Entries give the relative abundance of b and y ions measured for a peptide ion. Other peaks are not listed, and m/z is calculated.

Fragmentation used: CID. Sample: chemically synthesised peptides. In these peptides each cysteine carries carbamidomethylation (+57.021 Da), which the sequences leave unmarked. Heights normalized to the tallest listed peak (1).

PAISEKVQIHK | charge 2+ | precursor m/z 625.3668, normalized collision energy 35
```text
(1152.67 0.033) "y(10)"
(1103.62 0.187) "b(10)"
(1081.64 0.121) "y(9)"
(968.55 0.439) "y(8)"
(966.56 0.406) "b(9)"
(881.52 0.165) "y(7)"
(853.48 0.154) "b(8)"
(752.48 0.450) "y(6)"
(725.42 0.143) "b(7)"
(576.84 0.352) "y(10)++"
(552.31 1.000) "b(10)++"
(541.32 0.517) "y(9)++"
(525.31 0.264) "y(4)"
(498.26 0.165) "b(5)"
(484.78 0.088) "y(8)++"
(427.24 0.044) "b(8)++"
(397.26 0.154) "y(3)"
(376.74 0.011) "y(6)++"
(369.21 0.099) "b(4)"
(313.68 0.033) "b(6)++"
(284.17 0.132) "y(2)"
(282.18 0.132) "b(3)"
```

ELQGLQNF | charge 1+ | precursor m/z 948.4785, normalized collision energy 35
```text
(819.44 0.043) "y(7)"
(783.40 0.942) "b(7)"
(706.35 1.000) "y(6)"
(669.36 0.696) "b(6)"
(578.29 0.304) "y(5)"
(541.30 0.725) "b(5)"
(521.27 0.116) "y(4)"
(428.21 0.087) "b(4)"
(408.19 0.464) "y(3)"
(371.19 0.072) "b(3)"
```

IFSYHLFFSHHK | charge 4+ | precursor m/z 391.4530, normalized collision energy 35
```text
(651.82 0.050) "y(10)++"
(648.31 0.020) "b(5)"
(608.31 0.060) "y(9)++"
(526.77 0.030) "y(8)++"
(483.91 1.000) "y(11)+++"
(472.90 0.050) "b(11)+++"
(458.25 0.050) "y(7)++"
(434.88 0.860) "y(10)+++"
(405.87 0.010) "y(9)+++"
(401.70 0.020) "y(6)++"
(351.52 0.020) "y(8)+++"
(324.66 0.030) "b(5)++"
(261.16 0.090) "b(2)"
(147.11 0.010) "y(1)"
```

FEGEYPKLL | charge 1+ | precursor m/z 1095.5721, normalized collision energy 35
```text
(964.48 1.000) "b(8)"
(851.39 0.130) "b(7)"
(819.46 0.250) "y(7)"
(762.44 0.020) "y(6)"
(723.30 0.030) "b(6)"
(633.40 0.150) "y(5)"
(626.25 0.060) "b(5)"
(470.33 0.550) "y(4)"
(463.18 0.020) "b(4)"
(373.28 0.030) "y(3)"
```

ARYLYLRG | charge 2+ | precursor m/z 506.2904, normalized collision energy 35
```text
(784.44 1.000) "y(6)"
(780.44 0.400) "b(6)"
(667.36 0.480) "b(5)"
(621.37 0.370) "y(5)"
(508.29 0.020) "y(4)"
(470.77 0.080) "y(7)++"
(468.77 0.870) "b(7)++"
(392.72 0.030) "y(6)++"
(391.21 0.100) "b(3)"
(390.72 0.030) "b(6)++"
(345.22 0.150) "y(3)"
(334.18 0.020) "b(5)++"
(311.19 0.020) "y(5)++"
(254.65 0.020) "y(4)++"
(232.14 0.040) "y(2)"
(228.15 0.200) "b(2)"
```

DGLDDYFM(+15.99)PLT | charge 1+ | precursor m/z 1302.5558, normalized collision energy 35
```text
(1187.53 0.030) "y(10)"
(1183.50 0.710) "b(10)"
(1130.51 0.020) "y(9)"
(1070.41 0.060) "b(9)"
(1017.42 0.020) "y(8)"
(973.36 1.000) "b(8)"
(902.40 0.020) "y(7)"
(826.33 0.090) "b(7)"
(787.37 0.030) "y(6)"
(679.26 0.030) "b(6)"
(624.31 0.050) "y(5)"
(516.19 0.010) "b(5)"
(477.24 0.070) "y(4)"
```

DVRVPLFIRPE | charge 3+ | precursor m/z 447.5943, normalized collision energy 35
```text
(827.48 0.120) "b(7)"
(774.45 0.030) "y(6)"
(680.41 0.690) "b(6)"
(661.37 0.960) "y(5)"
(613.37 0.010) "y(10)++"
(567.32 0.010) "b(5)"
(563.84 0.210) "y(9)++"
(548.83 0.120) "b(9)++"
(514.30 1.000) "y(4)"
(470.27 0.270) "b(4)"
(436.26 0.120) "y(7)++"
(414.24 0.720) "b(7)++"
(401.21 0.440) "y(3)"
(371.20 0.020) "b(3)"
(340.71 0.680) "b(6)++"
(331.19 0.770) "y(5)++"
(284.17 0.570) "b(5)++"
(257.65 0.140) "y(4)++"
(245.11 0.090) "y(2)"
(215.10 0.030) "b(2)"
(201.11 0.010) "y(3)++"
```

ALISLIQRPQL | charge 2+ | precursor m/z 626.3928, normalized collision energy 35
```text
(1120.68 0.040) "b(10)"
(1067.66 0.080) "y(9)"
(992.63 0.050) "b(9)"
(954.57 0.260) "y(8)"
(895.57 1.000) "b(8)"
(867.54 0.110) "y(7)"
(754.46 0.640) "y(6)"
(739.47 0.390) "b(7)"
(641.37 0.550) "y(5)"
(611.41 0.560) "b(6)"
(590.87 0.300) "y(10)++"
(560.85 0.740) "b(10)++"
(534.33 0.360) "y(9)++"
(513.31 0.750) "y(4)"
(498.33 0.290) "b(5)"
(496.82 0.090) "b(9)++"
(477.79 0.080) "y(8)++"
(448.29 0.040) "b(8)++"
(434.27 0.030) "y(7)++"
(385.24 0.090) "b(4)"
(377.73 0.010) "y(6)++"
(357.21 0.580) "y(3)"
(321.19 0.010) "y(5)++"
(298.21 0.070) "b(3)"
(260.16 0.030) "y(2)"
(185.13 0.030) "b(2)"
```

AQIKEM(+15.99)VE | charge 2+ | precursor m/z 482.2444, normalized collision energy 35
```text
(816.43 0.460) "b(7)"
(764.39 1.000) "y(6)"
(717.36 0.200) "b(6)"
(651.30 0.490) "y(5)"
(570.32 0.020) "b(5)"
(523.21 0.040) "y(4)"
(446.73 0.070) "y(7)++"
(441.28 0.050) "b(4)"
(408.72 0.210) "b(7)++"
(394.16 0.010) "y(3)"
(359.18 0.060) "b(6)++"
(313.19 0.220) "b(3)"
(247.13 0.100) "y(2)"
(200.10 0.540) "b(2)"
(148.06 0.130) "y(1)"
```

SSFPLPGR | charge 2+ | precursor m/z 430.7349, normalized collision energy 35
```text
(686.40 0.050) "y(6)"
(539.33 1.000) "y(5)"
(532.28 0.040) "b(5)"
(442.28 0.030) "y(4)"
(419.19 0.020) "b(4)"
(343.70 0.810) "y(6)++"
(329.19 0.090) "y(3)"
(322.14 0.150) "b(3)"
(270.17 0.130) "y(5)++"
(175.12 0.020) "y(1)"
```

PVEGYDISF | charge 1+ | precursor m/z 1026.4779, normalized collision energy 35
```text
(929.43 0.010) "y(8)"
(861.40 0.480) "b(8)"
(830.36 0.130) "y(7)"
(774.37 0.770) "b(7)"
(701.31 0.040) "y(6)"
(661.28 1.000) "b(6)"
(644.29 0.020) "y(5)"
(546.26 0.170) "b(5)"
(383.19 0.080) "b(4)"
(326.17 0.070) "b(3)"
```

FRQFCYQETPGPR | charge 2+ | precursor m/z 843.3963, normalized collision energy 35
```text
(1511.67 0.030) "b(12)"
(1414.62 0.060) "b(11)"
(1382.62 0.270) "y(11)"
(1260.55 0.380) "b(9)"
(1254.56 0.220) "y(10)"
(1159.50 1.000) "b(8)"
(1107.49 0.250) "y(9)"
(1030.46 0.130) "b(7)"
(947.46 0.220) "y(8)"
(902.40 0.050) "b(6)"
(784.39 0.150) "y(7)"
(769.86 0.050) "y(12)++"
(739.33 0.050) "b(5)"
(656.34 0.130) "y(6)"
(630.78 0.020) "b(9)++"
(580.25 0.020) "b(8)++"
(579.30 0.030) "b(4)"
(527.29 0.870) "y(5)"
(474.23 0.030) "y(8)++"
(432.24 0.030) "b(3)"
(426.25 0.390) "y(4)"
(392.70 0.040) "y(7)++"
(329.19 0.020) "y(3)"
(304.18 0.080) "b(2)"
(272.17 0.020) "y(2)"
```

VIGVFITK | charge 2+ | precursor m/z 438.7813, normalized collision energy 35
```text
(777.49 0.030) "y(7)"
(664.40 1.000) "y(6)"
(607.38 0.010) "y(5)"
(508.31 0.050) "y(4)"
(389.25 0.020) "y(7)++"
(369.25 0.020) "b(4)"
(270.18 0.010) "b(3)"
(213.16 0.250) "b(2)"
```